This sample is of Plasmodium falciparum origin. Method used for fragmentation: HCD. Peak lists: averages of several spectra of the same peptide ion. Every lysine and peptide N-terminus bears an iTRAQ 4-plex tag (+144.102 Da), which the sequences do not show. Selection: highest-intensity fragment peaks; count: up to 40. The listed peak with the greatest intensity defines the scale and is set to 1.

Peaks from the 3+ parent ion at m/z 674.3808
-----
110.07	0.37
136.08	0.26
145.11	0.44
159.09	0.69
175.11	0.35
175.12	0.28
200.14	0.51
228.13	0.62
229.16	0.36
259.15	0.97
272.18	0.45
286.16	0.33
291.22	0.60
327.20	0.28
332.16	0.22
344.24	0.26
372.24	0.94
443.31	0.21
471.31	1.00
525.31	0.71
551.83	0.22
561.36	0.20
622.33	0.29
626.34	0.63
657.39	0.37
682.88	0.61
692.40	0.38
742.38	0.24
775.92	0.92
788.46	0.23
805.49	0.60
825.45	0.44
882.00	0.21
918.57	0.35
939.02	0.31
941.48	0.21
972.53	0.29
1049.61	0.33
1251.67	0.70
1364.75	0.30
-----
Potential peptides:
1. NIVWISDMILMNRK: 0.99
Modified residues: only the fixed ones | Chemical formula: C85[13C]6H153N23[15N]2O22S2 | Calculated monoisotopic mass: 2020.1205 Da | Stretches of unproven order: S6-D7, N12-R13
Interpreted peaks: 145.11 -> tag ion, 159.09 -> W immonium, 259.15 -> b1, 286.16 -> internal VW, 291.22 -> y1, 344.24 -> a2, 372.24 -> b2, 443.31 -> a3, 471.31 -> b3, 525.31 -> y7^2+, 561.36 -> y3, 626.34 -> y9^2+, 657.39 -> b4, 682.88 -> y10^2+, 692.40 -> y4, 775.92 -> y11^2+, 788.46 -> y5-NH3, 805.49 -> y5, 825.45 -> y12^2+, 882.00 -> y13^2+, 918.57 -> y6, 972.53 -> b7, 1049.61 -> y7, 1251.67 -> y9, 1364.75 -> y10